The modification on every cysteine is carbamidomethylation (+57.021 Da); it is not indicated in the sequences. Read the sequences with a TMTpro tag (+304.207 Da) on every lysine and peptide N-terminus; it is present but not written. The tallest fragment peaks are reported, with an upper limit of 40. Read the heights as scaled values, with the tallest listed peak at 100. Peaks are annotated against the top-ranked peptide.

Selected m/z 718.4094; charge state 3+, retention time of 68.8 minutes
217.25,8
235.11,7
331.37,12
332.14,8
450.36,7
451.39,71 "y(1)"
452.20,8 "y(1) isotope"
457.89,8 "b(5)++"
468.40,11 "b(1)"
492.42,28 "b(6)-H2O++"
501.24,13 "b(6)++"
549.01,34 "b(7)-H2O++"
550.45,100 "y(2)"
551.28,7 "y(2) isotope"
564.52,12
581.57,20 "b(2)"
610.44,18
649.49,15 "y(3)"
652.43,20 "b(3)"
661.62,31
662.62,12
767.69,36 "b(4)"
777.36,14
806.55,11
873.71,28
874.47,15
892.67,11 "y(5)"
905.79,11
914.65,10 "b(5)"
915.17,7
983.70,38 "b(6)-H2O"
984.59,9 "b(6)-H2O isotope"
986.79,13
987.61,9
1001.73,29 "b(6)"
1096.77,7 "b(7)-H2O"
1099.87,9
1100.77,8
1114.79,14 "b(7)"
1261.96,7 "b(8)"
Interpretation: YIADFSLFDQVVK (confidence 99%)
Calculated monoisotopic mass: 2152.2065 Da
Mass error: -0.1 ppm
Matched intensity: 68%
Bonds covered: 11 of 12
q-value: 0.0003
Protein: ATP-sensitive inward rectifier potassium channel 10 (Kcnj10, Q9JM63)
Position in protein: 323-335
Species: Mus musculus
Residues whose order the peaks leave open: D9-Q10

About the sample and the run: The origin of the sample is Mus musculus. The sample: material: cerebellum; tmt mix: wild type and Fmr1 knockout. Proteins were digested with trypsin. Spectra were recorded on Orbitrap Eclipse using HCD fragmentation. The fragment scans are low resolution (about ±0.5 m/z).